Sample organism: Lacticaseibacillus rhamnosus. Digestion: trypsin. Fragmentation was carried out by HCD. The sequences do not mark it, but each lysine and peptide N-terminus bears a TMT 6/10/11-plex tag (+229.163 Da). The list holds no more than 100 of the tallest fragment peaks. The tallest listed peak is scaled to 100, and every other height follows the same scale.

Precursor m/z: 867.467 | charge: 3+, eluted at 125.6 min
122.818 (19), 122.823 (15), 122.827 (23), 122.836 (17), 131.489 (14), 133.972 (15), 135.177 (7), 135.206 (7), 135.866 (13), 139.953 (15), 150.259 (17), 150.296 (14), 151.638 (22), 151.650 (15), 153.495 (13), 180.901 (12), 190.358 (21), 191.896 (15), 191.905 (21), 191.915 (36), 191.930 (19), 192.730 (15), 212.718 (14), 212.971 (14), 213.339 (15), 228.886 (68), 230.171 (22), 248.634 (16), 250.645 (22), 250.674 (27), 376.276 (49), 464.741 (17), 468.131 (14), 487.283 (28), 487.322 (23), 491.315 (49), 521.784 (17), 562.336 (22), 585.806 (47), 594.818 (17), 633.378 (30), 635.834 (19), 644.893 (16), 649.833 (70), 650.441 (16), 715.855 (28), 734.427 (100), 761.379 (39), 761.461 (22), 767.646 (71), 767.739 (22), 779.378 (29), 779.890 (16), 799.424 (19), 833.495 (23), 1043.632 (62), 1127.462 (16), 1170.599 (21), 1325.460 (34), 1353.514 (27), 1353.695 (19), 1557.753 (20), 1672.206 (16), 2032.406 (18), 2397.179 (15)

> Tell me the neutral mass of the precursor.
Applying (m/z − 1.00728) × 3 yields 2599.379 Da.

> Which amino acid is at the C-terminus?
The residue is lysine (K).

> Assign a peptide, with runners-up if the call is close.
* FVHAN[+0.9840]ELEQMQPLVTAADK, 95%

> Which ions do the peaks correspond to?
376.276 is y1, 562.336 is y3, 633.378 is y4, 734.427 is y5, 833.495 is y6, 1043.632 is y8, 799.424 is b5, 464.741 is b6++, 1170.599 is b8, 585.806 is b8++, 649.833 is b9++, 1557.753 is b11, 779.378 is b11++, 230.171 is cleaved tag

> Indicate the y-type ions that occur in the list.
y1, y3, y4, y5, y6 and y8.

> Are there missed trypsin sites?
It has none.

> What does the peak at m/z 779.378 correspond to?
The ion observed at m/z 779.378 is b11++. It represents the first 11 residues (FVHANELEQMQ), charge 2+.

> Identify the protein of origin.
Glucose-6-phosphate isomerase (pgi, A0A807RKA1), residues 14 to 32.